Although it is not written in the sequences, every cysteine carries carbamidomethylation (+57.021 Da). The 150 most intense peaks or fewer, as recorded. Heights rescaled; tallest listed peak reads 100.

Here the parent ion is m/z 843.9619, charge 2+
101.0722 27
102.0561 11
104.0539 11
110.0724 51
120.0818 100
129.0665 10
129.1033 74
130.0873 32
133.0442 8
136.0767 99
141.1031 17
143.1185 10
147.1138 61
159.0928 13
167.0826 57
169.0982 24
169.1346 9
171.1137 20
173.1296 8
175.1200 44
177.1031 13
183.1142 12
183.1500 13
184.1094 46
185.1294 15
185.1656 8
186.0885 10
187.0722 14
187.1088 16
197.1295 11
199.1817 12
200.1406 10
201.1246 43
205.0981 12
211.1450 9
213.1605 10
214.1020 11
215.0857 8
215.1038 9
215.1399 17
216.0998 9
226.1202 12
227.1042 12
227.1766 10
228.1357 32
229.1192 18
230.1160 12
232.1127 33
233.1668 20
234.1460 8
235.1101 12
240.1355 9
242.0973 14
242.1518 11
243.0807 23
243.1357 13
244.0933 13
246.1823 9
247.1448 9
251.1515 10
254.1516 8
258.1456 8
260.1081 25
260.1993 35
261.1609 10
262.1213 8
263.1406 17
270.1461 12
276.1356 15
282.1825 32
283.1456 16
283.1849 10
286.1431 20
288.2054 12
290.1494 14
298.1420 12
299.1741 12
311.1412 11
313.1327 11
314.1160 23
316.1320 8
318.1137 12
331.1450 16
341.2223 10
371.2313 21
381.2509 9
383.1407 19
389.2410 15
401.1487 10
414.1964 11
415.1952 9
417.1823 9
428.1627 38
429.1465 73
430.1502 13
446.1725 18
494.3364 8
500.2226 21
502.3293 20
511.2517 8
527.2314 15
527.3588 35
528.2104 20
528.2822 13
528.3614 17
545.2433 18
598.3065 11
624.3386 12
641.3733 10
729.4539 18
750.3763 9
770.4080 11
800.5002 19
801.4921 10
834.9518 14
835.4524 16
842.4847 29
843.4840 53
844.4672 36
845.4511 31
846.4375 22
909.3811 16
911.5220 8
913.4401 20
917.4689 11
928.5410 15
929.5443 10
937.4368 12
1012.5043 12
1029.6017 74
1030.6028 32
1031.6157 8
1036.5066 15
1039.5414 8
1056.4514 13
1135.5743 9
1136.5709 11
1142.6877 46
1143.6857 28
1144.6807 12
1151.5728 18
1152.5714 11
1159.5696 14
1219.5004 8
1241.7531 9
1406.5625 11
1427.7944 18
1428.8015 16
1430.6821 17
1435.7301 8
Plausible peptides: {"QMADVITQANLIELK": "99%"}
Mods: none; Formula: C73H127N19O24S; Precursor error: +4.2 ppm; Share of listed intensity explained: 36%; Bond coverage: 12 of 14; Taxon: Candida albicans; Observed mass: 1685.909 Da; Order not shown by the fragments: Q1-M2, N10-L11
Assigned peaks:
ion	m/z
y1+ +K	147.1138
y2+ +L	260.1993
y3+ +E	389.2410
y4+ +I	502.3293
y6+ +NL	729.4539
y7+ +A	800.5002
y8+ +Q	928.5410
y9+ +T	1029.6017
y10+ +I	1142.6877
y11+ +V	1241.7531
b2+ +QM	260.1081
b3+ +A	331.1450
b4+ +D	446.1725
b5+ +V	545.2433
y1-H2O+	129.1033
y1-NH3+	130.0873
y3-H2O+	371.2313
y8-NH3+	911.5220
b2-H2O+	242.0973
b2-NH3+	243.0807
b3-H2O+	313.1327
b3-NH3+	314.1160
b4-H2O+	428.1627
b4-NH3+	429.1465
b5-H2O+	527.2314
b5-NH3+	528.2104
a1+	101.0722
a2+	232.1127
prec-H2O++	834.9518
prec-NH3++	835.4524
int. ADV	286.1431
int. ANL	299.1741
int. MAD	318.1137
int. NLI	341.2223
int. TQAN	415.1952
int. MADV	417.1823
imm. E	102.0561
imm. M	104.0539
b4-NH3+ isotope	430.1502
y8+ isotope	929.5443
y9+ isotope	1030.6028
y10+ isotope	1143.6857
y10+ 2nd isotope	1144.6807

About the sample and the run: Taxonomy: Candida albicans. Experimental condition: material: isolated mitochondria; extract: FASP trypsin digest. The protease used was trypsin. Acquisition details: instrument LTQ Orbitrap Elite, fragmentation HCD.